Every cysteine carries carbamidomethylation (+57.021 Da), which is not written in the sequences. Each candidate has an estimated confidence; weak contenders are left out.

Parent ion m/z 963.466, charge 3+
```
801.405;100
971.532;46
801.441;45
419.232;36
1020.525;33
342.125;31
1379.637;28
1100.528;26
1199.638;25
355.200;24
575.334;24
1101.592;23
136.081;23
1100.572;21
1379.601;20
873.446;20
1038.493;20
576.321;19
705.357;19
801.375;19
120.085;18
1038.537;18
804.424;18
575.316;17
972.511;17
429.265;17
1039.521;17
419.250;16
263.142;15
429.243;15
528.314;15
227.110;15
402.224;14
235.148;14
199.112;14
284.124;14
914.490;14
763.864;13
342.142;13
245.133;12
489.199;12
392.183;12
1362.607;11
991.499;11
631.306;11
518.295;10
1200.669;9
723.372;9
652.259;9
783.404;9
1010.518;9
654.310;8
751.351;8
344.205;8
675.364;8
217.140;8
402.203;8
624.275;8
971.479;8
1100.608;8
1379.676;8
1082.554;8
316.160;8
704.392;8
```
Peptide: VPFALFESFPEDFYVEGLPEGVPFR
P(correct): 90%
Modifications: none; Molecular formula: C141H194N28O38; Calculated mass: 2887.4109 Da; Explained intensity: 38%; Source protein: General transcription factor II-I (GTF2I, P78347); Organism: Homo sapiens; Order not shown by the fragments: V1-L5, F6-E7, S8-F9, P10-D12, F13-Y14, G17-L18, P19-E20, G21-V22, P23-R25
Ions assigned: 284.12 internal PEG; 392.18 internal YVE; 419.23 y3; 489.20 internal FPED; 528.31 b5; 575.33 y5; 576.32 internal PFALF; 652.26 internal PEDFY; 705.36 internal PFALFE; 783.40 y7-H2O; 801.44 y7; 804.42 b7; 873.45 b8-H2O; 971.53 y9; 1020.53 b9-H2O; 1038.54 b9; 1082.55 y10-H2O; 1100.57 y10; 1199.64 y11; 1379.64 b12

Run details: The analysed material came from Homo sapiens. Recorded for this sample: strain: 201B7 induced pluripotent stem cell line (passage 32); material: cell lysate tryptic digest. The protein sample was treated with trypsin for digestion. Mass spectrometer: TripleTOF 5600.